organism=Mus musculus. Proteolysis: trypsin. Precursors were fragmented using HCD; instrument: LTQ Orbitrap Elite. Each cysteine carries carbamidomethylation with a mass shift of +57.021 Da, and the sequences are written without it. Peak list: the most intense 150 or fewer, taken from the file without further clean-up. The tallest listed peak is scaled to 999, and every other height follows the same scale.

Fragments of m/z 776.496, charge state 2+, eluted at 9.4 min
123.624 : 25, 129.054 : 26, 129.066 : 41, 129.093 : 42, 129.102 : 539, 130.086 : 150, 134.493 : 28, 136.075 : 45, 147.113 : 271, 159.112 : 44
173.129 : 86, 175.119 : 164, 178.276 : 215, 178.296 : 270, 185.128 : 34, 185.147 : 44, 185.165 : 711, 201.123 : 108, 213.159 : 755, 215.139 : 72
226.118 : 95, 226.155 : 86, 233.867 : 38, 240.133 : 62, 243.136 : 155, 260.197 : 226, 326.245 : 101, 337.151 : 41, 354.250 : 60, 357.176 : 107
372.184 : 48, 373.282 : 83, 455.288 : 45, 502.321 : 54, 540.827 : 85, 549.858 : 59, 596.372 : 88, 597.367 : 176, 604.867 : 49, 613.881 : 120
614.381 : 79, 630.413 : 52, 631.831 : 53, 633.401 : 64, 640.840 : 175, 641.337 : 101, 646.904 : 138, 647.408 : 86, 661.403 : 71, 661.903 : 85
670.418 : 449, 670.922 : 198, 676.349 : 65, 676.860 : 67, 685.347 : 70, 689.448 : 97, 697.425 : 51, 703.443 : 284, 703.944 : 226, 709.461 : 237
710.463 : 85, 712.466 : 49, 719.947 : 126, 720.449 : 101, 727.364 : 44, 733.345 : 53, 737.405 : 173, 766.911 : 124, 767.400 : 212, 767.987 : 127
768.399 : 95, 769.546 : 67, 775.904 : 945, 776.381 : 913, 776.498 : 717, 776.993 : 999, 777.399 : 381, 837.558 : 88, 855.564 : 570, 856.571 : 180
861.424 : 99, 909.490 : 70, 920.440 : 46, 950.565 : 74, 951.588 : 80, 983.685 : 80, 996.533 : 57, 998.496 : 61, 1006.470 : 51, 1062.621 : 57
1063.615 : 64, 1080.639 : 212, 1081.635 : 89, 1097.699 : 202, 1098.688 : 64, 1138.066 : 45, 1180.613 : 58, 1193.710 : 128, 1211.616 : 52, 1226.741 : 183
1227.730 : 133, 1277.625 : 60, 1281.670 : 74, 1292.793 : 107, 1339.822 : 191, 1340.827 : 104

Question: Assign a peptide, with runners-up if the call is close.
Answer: IVIENKPKKELIK (confident, 99%)

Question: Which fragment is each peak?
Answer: 129.102 is y1-H2O, 130.086 is y1-NH3, 147.113 is y1, 185.165 is a2, 213.159 is b2, 226.155 is internal-KP, 260.197 is y2, 326.245 is b3, 354.250 is internal-KPK, 357.176 is internal-IEN, 373.282 is y3, 455.288 is b4, 502.321 is y4, 596.372 is internal-PKKEL, 604.867 is y10-H2O++, 613.881 is y10++, 614.381 is y10++ 13C, 630.413 is y5, 646.904 is b11++, 647.408 is b11++ 13C, 661.403 is y11-H2O++, 661.903 is y11-NH3++, 670.418 is y11++, 670.922 is y11++ 13C, 697.425 is b6, 703.443 is b12++, 703.944 is b12++ 13C, 709.461 is internal-PKKELI, 710.463 is internal-PKKELI 13C, 719.947 is y12++, 720.449 is y12++ 13C, 767.987 is parent-NH3++, 776.498 is parent++, 776.993 is parent++ 13C, 837.558 is y7-H2O, 855.564 is y7, 856.571 is y7 13C, 1097.699 is y9, 1226.741 is y10, 1292.793 is b11, 1339.822 is y11, 1340.827 is y11 13C

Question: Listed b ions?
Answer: b2, b3, b4, b6, b11 and b12.

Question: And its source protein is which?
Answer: DNA topoisomerase 2-alpha (Top2a, Q01320), residues 1062 to 1074.